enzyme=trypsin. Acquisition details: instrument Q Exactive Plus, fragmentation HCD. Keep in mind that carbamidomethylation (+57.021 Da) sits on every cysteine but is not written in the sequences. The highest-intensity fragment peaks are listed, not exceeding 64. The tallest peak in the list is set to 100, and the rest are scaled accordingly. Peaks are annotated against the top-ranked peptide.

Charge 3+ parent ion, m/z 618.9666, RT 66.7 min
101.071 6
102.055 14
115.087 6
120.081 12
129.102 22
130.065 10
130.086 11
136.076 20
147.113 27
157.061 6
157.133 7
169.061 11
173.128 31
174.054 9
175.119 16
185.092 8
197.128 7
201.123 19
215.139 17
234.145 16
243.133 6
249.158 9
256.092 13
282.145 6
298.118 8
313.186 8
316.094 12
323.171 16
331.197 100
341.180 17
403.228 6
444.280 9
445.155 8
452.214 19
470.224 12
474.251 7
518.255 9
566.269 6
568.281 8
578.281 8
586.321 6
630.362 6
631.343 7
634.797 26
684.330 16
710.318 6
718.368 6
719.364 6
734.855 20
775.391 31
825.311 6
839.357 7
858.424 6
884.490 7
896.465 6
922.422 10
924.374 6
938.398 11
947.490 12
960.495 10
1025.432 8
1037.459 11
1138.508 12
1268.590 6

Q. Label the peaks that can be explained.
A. 101.071 Q immonium, 102.055 a1, 129.102 y1-H2O, 130.086 y1-NH3, 147.113 y1, 169.061 b2-H2O, 234.145 y2, 256.092 b3-H2O, 313.186 y3-H2O, 331.197 y3, 444.280 y4, 470.224 b5-H2O, 566.269 int. HEWI, 568.281 y9-H2O^2, 630.362 y5, 634.797 y10^2, 684.330 y11^2, 734.855 y12^2, 896.465 y7, 1268.590 y10

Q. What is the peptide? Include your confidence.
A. EGSLTVDEQHEWIPSK
Probability correct: 99%

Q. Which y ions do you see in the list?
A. y1, y2, y3, y4, y5, y7, y10, y11 and y12.